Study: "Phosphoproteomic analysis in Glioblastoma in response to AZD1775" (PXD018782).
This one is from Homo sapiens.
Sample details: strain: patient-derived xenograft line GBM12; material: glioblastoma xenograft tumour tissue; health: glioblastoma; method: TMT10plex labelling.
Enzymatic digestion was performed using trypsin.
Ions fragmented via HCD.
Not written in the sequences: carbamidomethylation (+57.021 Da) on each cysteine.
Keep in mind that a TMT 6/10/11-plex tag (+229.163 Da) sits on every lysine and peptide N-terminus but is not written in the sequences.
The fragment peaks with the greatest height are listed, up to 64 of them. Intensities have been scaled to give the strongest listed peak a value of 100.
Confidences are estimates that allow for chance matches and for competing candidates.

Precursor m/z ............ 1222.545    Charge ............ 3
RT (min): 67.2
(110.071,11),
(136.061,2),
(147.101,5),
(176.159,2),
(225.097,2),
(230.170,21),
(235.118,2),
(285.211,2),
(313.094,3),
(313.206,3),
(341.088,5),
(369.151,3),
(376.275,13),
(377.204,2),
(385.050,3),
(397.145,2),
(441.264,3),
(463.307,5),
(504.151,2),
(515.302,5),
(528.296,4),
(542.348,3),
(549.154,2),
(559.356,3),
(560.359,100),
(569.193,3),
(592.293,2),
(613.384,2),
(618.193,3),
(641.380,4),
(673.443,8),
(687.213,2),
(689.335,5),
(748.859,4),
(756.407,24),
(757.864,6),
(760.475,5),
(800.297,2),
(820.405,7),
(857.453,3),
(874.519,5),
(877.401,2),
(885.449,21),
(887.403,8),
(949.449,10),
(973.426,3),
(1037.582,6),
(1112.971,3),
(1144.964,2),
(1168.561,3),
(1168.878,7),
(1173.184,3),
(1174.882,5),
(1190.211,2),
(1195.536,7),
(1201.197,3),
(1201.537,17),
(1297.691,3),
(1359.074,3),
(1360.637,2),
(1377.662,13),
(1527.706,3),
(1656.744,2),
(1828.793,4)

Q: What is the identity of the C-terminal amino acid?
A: K, lysine.

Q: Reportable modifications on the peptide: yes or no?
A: Yes, modified as follows: oxidation on M1 and phosphorylation on Y20.

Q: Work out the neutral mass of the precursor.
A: The value is 3664.613 Da, the product of (m/z − 1.00728) and 3.

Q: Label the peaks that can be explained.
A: y1 +K = 376.28, y2 +S = 463.31, y3 +P = 560.36, y4 +I = 673.44, y5 +S = 760.48, y6 +N = 874.52, y7 +Y = 1037.58, y9 +PY(ph) = 1377.66, y9^2 = 689.34, y10^2 +H = 757.86, y13^2 +GSD = 887.40, y15^2 +GD = 973.43, y21^2 = 1359.07, b1 +M(ox) = 377.20, b3 +QS = 592.29, b5 +LD = 820.41, b6 +E = 949.45, b18^2 = 1144.96, y3-H2O = 542.35, y9-NH3 = 1360.64, y10-H2O^2 = 748.86, b2-CH4SO = 441.26, b3-CH4SO = 528.30, b4-CH4SO = 641.38, b5-CH4SO = 756.41, b6-CH4SO = 885.45, b11-CH4SO = 1527.71, b12-CH4SO = 1656.74, b14-CH4SO = 1828.79, parent-CH4SO^3 = 1201.20, internal HP = 235.12, internal PY(ph)-CO = 313.09, internal PY(ph) = 341.09, internal GSDH = 397.15, internal PY(ph)Y = 504.15, internal PY(ph)YN = 618.19, immonium H = 110.07, whole tag = 230.17

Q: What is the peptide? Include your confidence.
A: M(ox)QSLDEPWTEEEGDGSDHPY(ph)YNSIPSK
Estimated confidence: very likely

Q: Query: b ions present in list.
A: b1, b3, b5, b6 and b18.